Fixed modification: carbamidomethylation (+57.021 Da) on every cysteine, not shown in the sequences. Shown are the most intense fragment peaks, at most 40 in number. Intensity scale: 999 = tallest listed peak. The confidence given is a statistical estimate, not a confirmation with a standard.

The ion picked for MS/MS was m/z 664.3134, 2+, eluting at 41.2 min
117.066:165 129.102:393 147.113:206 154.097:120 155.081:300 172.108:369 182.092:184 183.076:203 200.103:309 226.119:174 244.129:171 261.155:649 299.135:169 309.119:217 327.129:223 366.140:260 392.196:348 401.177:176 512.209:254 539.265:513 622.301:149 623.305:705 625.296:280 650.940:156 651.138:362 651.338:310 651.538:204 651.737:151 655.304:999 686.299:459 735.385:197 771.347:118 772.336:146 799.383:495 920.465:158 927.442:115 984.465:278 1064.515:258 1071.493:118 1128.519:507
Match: QAGSGQLM[+15.9949]FMNK
Confidence: 0.99
Not ruled out: none found
Modifications: oxidation on M8; Share of listed intensity explained: 72%; Backbone bonds with an ion: 10 of 11; Residues whose order the peaks leave open: Q1-A2
Fragment assignments: y1-H2O at 129.102, y1 at 147.113, a2 at 172.108, b2-H2O at 182.092, b2-NH3 at 183.076, b2 at 200.103, y2-NH3 at 244.129, y2 at 261.155, b4-NH3 at 327.129, y3 at 392.196, b5 at 401.177, b6-NH3 at 512.209, y4 at 539.265, y5-CH4SO at 622.301, b7-NH3 at 625.296, prec-H2O 2+ at 655.304, y5 at 686.299, y6-CH4SO at 735.385, b8-H2O at 771.347, b8-NH3 at 772.336, y6 at 799.383, y8-CH4SO at 920.465, y7 at 927.442, y8 at 984.465, y10-CH4SO at 1064.515, y9 at 1071.493, y10 at 1128.519

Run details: Taxonomy: Homo sapiens. Tandem mass spectra were obtained by HCD.